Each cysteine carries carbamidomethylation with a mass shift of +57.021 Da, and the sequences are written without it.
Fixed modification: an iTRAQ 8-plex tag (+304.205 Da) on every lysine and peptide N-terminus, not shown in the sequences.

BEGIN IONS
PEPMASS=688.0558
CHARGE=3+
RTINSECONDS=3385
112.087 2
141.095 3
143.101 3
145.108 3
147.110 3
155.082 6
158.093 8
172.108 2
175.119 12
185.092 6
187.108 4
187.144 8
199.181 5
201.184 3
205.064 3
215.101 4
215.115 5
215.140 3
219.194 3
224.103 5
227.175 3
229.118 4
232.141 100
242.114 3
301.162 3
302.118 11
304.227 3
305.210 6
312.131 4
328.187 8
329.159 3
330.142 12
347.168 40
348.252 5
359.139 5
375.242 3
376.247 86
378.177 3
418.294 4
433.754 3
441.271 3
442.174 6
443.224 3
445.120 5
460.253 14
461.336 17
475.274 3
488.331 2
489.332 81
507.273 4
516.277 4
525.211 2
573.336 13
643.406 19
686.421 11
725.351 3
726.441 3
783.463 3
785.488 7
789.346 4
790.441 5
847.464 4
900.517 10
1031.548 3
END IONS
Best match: ALPGM(ox)GTTIDVILIN(deam)GR
Confidence: 95%
Other contenders: ALP(ox)GMGTTIDVILIN(deam)GR (5%)
Mods: oxidation on M5 and deamidation on N15
Formula: C83[13C]7H156N23[15N]O28S
Calculated monoisotopic mass: 2061.1447 Da
Precursor mass error: +0.4 ppm
Intensity explained: 86%
Cleavages seen: 13 of 16
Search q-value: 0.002
Neutral mass: 2061.146 Da
Order not shown by the fragments: P3-G4, T7-I9
Explained peaks, assuming the first:
112.087,Imm-R-NH3
155.082,PG internal
158.093,y1-NH3
175.119,y1
187.108,DV-CO internal
187.144,TI-CO internal
199.181,IL-CO internal
205.064,GM(ox) internal
215.101,DV internal
215.115,y2-NH3
215.140,TI internal
227.175,IL internal
229.118,ID internal
232.141,y2
302.118,PGM(ox) internal
305.210,intact tag
328.187,IDV internal
329.159,y3-H2O
330.142,y3-NH3
347.168,y3
348.252,a1
359.139,PGM(ox)G internal
376.247,b1
441.271,IDVI internal
443.224,y4-NH3
460.253,y4
461.336,a2
489.332,b2
573.336,y5
643.406,b4
686.421,y6
726.441,b5-CH4SO
783.463,b6-CH4SO
785.488,y7
790.441,b5
847.464,b6
900.517,y8
1031.548,b8-H2O

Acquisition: Sample organism: Rattus rattus. Experimental condition: material: INS-1E insulinoma cells; strain: INS-1E. Enzyme: trypsin. Instrument: LTQ Orbitrap Velos (fragmentation by HCD).